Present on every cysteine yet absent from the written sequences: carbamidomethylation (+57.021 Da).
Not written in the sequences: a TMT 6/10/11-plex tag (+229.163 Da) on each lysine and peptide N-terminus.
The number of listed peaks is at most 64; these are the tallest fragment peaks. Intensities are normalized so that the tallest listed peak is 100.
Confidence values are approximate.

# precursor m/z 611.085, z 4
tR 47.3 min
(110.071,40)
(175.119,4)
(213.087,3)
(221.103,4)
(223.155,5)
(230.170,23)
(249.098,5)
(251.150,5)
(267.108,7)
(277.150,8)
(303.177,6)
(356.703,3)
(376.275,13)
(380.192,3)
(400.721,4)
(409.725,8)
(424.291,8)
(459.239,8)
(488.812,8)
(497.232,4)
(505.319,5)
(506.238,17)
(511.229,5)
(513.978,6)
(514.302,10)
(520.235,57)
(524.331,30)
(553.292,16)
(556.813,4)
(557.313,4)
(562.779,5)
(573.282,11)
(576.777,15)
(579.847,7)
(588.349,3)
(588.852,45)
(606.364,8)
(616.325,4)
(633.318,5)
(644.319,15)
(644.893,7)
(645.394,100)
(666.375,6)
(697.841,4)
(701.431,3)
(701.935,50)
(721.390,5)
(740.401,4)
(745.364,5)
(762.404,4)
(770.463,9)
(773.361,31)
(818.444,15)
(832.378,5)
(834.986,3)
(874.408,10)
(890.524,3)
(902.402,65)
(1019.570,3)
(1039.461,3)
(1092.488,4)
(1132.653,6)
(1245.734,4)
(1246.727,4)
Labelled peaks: {"y1 +K": 376.28, "y3++ +NK": 424.29, "y4++ +E": 488.81, "y5++ +A": 524.33, "y6++ +E": 588.85, "y7++ +L": 645.39, "y8++ +L": 701.94, "y9++ +H": 770.46, "y9+++": 513.98, "y10++ +E": 834.99, "b2 +ND": 459.24, "b3 +N": 573.28, "b4 +A": 644.32, "b5 +E": 773.36, "b6 +E": 902.40, "b7 +H": 1039.46, "b7++": 520.24, "b8++ +L": 576.78, "b9++ +L": 633.32, "b10++ +E": 697.84, "y6-H2O++": 579.85, "b7-H2O++": 511.23, "a4": 616.33, "a5": 745.36, "a6": 874.41, "internal HL-CO": 223.16, "internal EH-H2O": 249.10, "internal HL": 251.15, "internal EH": 267.11, "internal EHL": 380.19, "imm. H": 110.07, "intact tag": 230.17}
Proposed sequence: NDNAEEHLLEAENKK 0.99
Formula: C96[13C]12H176N25[15N]3O35; Theoretical neutral mass: 2440.3167 Da; Share of listed intensity explained: 76%; Neutral mass: 2440.311 Da; Residues the ladder does not order: N1-D2, N13-K14

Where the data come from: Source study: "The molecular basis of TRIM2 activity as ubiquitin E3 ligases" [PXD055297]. Organisms in this study: Homo sapiens and Mus musculus. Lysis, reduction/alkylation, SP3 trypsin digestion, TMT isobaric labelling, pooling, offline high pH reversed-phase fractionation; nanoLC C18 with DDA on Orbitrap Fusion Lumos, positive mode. Sample conditions: method: TMT isobaric labelling, high pH reversed-phase fractionation, nanoLC-MS/MS DDA; fraction: fraction 7. Protease used: trypsin. Fragmentation was carried out by HCD.